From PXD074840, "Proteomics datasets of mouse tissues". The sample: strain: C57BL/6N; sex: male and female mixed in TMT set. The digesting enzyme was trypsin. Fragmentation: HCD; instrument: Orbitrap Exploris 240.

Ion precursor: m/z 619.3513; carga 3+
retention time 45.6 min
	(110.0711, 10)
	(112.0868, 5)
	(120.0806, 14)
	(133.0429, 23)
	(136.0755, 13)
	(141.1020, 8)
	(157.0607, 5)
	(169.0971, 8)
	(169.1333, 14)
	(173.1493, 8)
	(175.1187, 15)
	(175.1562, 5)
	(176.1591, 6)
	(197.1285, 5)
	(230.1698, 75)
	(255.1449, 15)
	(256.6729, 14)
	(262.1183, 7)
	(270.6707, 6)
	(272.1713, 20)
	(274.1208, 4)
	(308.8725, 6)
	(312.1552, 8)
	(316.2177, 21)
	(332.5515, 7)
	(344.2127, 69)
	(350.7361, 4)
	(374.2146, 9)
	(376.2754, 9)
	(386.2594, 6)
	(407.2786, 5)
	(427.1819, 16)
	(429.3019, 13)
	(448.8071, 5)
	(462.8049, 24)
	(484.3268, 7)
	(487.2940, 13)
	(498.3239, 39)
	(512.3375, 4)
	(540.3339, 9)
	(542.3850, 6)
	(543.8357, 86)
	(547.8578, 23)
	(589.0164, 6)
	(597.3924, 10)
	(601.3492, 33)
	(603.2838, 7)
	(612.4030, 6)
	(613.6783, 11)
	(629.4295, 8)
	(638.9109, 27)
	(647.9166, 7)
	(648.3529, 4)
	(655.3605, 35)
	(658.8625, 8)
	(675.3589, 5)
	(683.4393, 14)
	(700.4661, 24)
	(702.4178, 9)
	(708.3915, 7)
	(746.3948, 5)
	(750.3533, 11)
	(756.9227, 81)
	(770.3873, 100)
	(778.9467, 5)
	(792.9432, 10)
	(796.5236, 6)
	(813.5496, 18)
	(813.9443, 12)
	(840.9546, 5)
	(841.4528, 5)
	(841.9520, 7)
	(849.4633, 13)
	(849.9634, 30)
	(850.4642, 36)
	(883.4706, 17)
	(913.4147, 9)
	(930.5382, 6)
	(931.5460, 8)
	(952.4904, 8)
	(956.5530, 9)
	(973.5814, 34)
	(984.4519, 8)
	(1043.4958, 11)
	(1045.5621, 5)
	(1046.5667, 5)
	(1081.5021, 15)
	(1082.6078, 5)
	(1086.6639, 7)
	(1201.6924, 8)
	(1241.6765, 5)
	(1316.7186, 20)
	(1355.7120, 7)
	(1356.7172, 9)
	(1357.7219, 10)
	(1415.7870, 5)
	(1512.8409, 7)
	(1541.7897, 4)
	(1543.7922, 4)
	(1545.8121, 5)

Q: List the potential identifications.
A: [+229.1629]-NPVDDIC[+57.0215]IAK[+229.1629]PR
Conf.: 0.99

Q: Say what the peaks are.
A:
175.1187	y1 +R
272.1713	y2 +P
629.4295	y3 +K[+229.1629]
700.4661	y4 +A
350.7361	y4++
813.5496	y5 +I
407.2786	y5++
973.5814	y6 +C[+57.0215]
487.2940	y6++
1086.6639	y7 +I
543.8357	y7++
1201.6924	y8 +D
601.3492	y8++
1316.7186	y9 +D
658.8625	y9++
1415.7870	y10 +V
708.3915	y10++
1512.8409	y11 +P
756.9227	y11++
344.2127	b1 +[+229.1629]-N
540.3339	b3 +PV
655.3605	b4 +D
770.3873	b5 +D
883.4706	b6 +I
1043.4958	b7 +C[+57.0215]
792.9432	b10++ +IAK[+229.1629]
255.1449	y2-NH3
612.4030	y3-NH3
683.4393	y4-NH3
796.5236	y5-NH3
956.5530	y6-NH3
316.2177	a1
512.3375	a3
613.6783	p-NH3+++
169.1333	internal PV-CO
197.1285	internal PV
274.1208	internal IC[+57.0215]
312.1552	internal PVD
427.1819	internal PVDD
429.3019	internal AK[+229.1629]
542.3850	internal IAK[+229.1629]
702.4178	internal C[+57.0215]IAK[+229.1629]
112.0868	imm R-NH3
133.0429	imm C(cam)
230.1698	intact tag

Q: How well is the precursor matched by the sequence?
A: The error is -3.8 ppm relative to the theoretical m/z of 619.3537.

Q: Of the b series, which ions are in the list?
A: b1, b3, b4, b5, b6, b7 and b10.

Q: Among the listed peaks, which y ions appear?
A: y1, y2, y3, y4, y5, y6, y7, y8, y9, y10 and y11.

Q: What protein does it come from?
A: Antithrombin-III (Serpinc1, P32261), residues 35 to 46.